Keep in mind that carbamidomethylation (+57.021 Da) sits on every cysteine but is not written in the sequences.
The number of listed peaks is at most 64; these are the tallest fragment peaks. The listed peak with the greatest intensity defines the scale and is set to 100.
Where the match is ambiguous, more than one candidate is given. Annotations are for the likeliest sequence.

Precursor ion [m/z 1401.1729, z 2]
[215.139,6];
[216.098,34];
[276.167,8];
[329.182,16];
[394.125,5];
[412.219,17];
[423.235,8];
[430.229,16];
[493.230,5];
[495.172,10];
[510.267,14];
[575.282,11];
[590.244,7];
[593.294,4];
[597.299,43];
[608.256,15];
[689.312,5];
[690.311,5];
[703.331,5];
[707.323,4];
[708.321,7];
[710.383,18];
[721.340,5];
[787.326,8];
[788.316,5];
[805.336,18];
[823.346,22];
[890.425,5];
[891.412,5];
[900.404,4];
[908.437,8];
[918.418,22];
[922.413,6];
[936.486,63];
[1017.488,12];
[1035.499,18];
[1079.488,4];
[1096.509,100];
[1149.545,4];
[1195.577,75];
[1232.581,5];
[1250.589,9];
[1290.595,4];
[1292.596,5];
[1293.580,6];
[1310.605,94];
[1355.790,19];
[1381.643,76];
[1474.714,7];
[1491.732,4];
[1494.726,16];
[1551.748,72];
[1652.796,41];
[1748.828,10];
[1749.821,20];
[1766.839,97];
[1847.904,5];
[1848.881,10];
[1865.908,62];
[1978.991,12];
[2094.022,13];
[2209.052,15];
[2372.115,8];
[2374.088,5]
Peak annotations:
y2 +TR	276.17
y3 +F	423.24
y4 +S	510.27
y5 +S	597.30
y6 +I	710.38
y8 +PE	936.49
y9 +C	1096.51
y10 +V	1195.58
y11 +N(deam)	1310.61
y12 +A	1381.64
y13 +L	1494.73
y14 +G	1551.75
y15 +T	1652.80
y16 +N	1766.84
y17 +V	1865.91
y18 +I	1978.99
y19 +D	2094.02
y20 +D	2209.05
y21 +Y	2372.12
b2 +SQ	216.10
b3 +L	329.18
b4 +T	430.23
b5 +Y	593.29
b6 +D	708.32
b7 +D	823.35
b9 +IV	1035.50
b10 +N	1149.55
b11 +T	1250.59
b14 +GLA	1491.73
y9-NH3	1079.49
y11-H2O	1292.60
y11-NH3	1293.58
y16-H2O	1748.83
y16-NH3	1749.82
y17-H2O	1847.90
y17-NH3	1848.88
b4-H2O	412.22
b5-H2O	575.28
b6-H2O	690.31
b7-H2O	805.34
b8-H2O	918.42
b9-H2O	1017.49
b11-H2O	1232.58
b12-NH3	1290.60
b14-NH3	1474.71
LT internal	215.14
YDD internal	394.13
LTYD internal	493.23
TYDD internal	495.17
Proposed peptide: SQLTYDDIVNTGLAN(deam)VCPEISSFTR
P(correct): 0.99
PTMs: deamidation on N15
Theoretical neutral mass: 2800.3225 Da
Mass error: +3.1 ppm
Matched intensity: 92%
Bonds covered: 21 of 24
Protein: Photosystem II extrinsic protein O (psbO, P10549)
Residues: 32-56
Precursor neutral mass: 2800.331 Da
Order taken from the database: S1-Q2, P18-E19, T24-R25

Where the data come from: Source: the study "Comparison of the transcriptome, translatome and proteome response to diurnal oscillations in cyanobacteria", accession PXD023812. Biological source: Synechocystis sp. PCC 6803 substr. GT-I. Bead-beating lysis in 8 M urea/TEAB, DTT/CAA reduction-alkylation, Lys-C then trypsin digestion, C18 Sep-Pak cleanup; nanoLC on 50 cm C18 column, 90 min gradient, Q Exactive HF data-dependent Top 8 acquisition. The sample: strain: PCC 6803 substrain GT-I; material: cells; medium: BG-11; setting: turbidostat photobioreactor, artificial day-night light regime, 7% CO2. The digest was prepared with trypsin. The mass spectrometer used was Q Exactive HF, with HCD as the fragmentation method.